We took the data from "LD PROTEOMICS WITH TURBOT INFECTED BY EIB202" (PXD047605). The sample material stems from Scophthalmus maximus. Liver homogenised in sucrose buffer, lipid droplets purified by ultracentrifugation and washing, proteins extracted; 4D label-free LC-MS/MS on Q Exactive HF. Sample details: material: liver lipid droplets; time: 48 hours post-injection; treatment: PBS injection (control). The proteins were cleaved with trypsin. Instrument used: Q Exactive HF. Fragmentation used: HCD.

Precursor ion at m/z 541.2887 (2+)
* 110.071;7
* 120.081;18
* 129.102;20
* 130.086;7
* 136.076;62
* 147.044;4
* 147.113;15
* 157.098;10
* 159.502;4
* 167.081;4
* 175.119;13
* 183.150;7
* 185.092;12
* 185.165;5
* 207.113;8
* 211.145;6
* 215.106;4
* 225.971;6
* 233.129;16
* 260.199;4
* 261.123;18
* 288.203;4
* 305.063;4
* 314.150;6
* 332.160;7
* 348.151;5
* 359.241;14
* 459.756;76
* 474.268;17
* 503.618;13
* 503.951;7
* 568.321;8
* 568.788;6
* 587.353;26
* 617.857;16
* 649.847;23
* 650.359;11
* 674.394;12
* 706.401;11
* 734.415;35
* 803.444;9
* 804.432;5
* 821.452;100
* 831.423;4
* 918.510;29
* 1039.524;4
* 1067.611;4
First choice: YPSFIDALR 99%
Elemental formula: C51H76N12O14 | Theoretical neutral mass: 1080.5604 Da | Precursor error: +2.3 ppm | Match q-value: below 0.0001 | Residues whose order the peaks leave open: none
Fragment ions: 821.452 is y_7, 459.756 is y_8(2+), 136.076 is Imm-Y, 734.415 is y_6, 918.510 is y_8, 587.353 is y_5, 120.081 is Imm-F, 261.123 is b_2, 474.268 is y_4, 233.129 is a_2, 359.241 is y_3, 175.119 is y_1, 185.092 is int. PS, 157.098 is int. PS-CO, 803.444 is y_7-H2O, 332.160 is int. PSF, 314.150 is int. PSF-H2O, 804.432 is y_7-NH3, 348.151 is b_3, 167.081 is int. PS-H2O, 288.203 is y_2